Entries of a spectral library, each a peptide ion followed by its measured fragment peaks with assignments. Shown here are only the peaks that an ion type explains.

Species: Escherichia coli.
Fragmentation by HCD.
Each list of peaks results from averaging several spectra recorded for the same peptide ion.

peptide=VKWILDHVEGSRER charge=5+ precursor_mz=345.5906
158.094 [5.4] y1-NH3
159.093 [51.9] imm W
175.120 [44.1] y1
225.100 [7.4] internal DH-CO
228.172 [16.0] b2
253.095 [27.7] internal DH
272.178 [36.8] internal WI-CO
300.173 [6.9] internal WI
302.664 [36.5] y5(2+)
304.164 [22.2] y2
315.184 [8.6] internal KW
323.836 [100.0] y8(3+)
358.181 [9.9] y6-H2O(2+)
362.178 [51.1] y9(3+)
367.186 [59.0] y6(2+)
399.874 [54.7] y10(3+)
414.253 [14.9] b3
416.720 [98.7] y7(2+)
437.568 [13.5] y11(3+)
476.738 [11.0] y8-NH3(2+)
485.250 [87.0] y8(2+)
499.596 [7.4] y12(3+)
533.759 [8.4] y9-H2O(2+)
542.764 [64.1] y9(2+)
587.293 [6.8] y5-NH3
590.299 [9.4] y10-H2O(2+)
599.307 [47.9] y10(2+)
604.315 [8.2] y5
655.848 [17.3] y11(2+)
656.358 [12.9] y11(2+)+i
716.339 [9.0] y6-NH3
733.365 [5.9] y6
P(correct): 99%

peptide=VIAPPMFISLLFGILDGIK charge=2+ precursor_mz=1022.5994
141.102 [6.4] internal AP-CO
147.113 [7.2] y1
167.118 [1.7] internal PP-CO
169.098 [6.1] internal AP
185.165 [12.2] a2
195.113 [2.8] internal PP
201.105 [1.8] internal PM-CO
213.160 [14.5] b2
229.097 [2.4] internal PM
229.121 [2.4] internal LD
266.150 [2.3] internal APP
266.186 [2.3] b3-H2O
284.197 [4.3] b3
317.219 [12.0] y3
326.153 [6.0] internal PPM
376.169 [4.5] internal PMF
432.246 [4.9] y4
473.221 [9.4] internal PPMF
489.255 [2.3] internal PMFI
545.333 [6.1] y5
586.306 [11.4] internal PPMFI
609.343 [2.0] b6
658.412 [1.8] y6
673.338 [3.2] internal PPMFIS
715.437 [9.7] y7
756.413 [3.3] b7
832.482 [3.4] y15(2+)
862.505 [12.9] y8
872.000 [2.9] y16-H2O(2+)
881.005 [100.0] y16(2+)
975.589 [11.0] y9
1088.676 [6.1] y10
1175.704 [21.5] y11
1288.789 [12.8] y12
1435.859 [9.6] y13
1566.898 [4.4] y14
1663.950 [16.7] y15
1761.009 [7.2] y16
1832.053 [2.4] y17
P(correct): 99%